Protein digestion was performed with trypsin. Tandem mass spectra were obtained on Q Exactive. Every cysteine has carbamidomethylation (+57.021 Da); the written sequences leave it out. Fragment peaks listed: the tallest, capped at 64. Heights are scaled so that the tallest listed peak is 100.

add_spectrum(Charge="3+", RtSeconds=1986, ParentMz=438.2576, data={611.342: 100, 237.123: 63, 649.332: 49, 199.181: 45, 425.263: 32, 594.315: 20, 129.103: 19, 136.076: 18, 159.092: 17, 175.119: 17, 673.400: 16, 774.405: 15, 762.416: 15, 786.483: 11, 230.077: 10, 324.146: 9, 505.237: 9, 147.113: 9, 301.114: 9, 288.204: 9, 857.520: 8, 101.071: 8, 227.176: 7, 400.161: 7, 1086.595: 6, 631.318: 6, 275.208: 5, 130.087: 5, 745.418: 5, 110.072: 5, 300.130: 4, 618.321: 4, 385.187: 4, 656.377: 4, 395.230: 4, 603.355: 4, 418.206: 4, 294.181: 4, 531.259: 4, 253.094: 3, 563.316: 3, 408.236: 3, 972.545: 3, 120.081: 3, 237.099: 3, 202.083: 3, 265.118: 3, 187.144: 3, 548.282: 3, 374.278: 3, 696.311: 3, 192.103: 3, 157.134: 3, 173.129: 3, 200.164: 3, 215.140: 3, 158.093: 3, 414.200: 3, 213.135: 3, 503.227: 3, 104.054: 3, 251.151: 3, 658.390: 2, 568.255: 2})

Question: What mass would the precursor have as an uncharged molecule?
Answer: From (m/z − 1.00728) × 3 we get 1311.751 Da.

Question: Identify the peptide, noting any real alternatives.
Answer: LINDAINNAVKK (0.99)

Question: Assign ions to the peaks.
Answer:
- 199.181: a2+
- 129.103: y1-H2O+
- 673.400: y6+
- 786.483: y7+
- 147.113: y1+
- 857.520: y8+
- 227.176: b2+
- 1086.595: y10+
- 275.208: y2+
- 130.087: y1-NH3+
- 656.377: y6-NH3+
- 972.545: y9+
- 374.278: y3+

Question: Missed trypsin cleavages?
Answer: 1, located after K11.

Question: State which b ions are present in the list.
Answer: b2.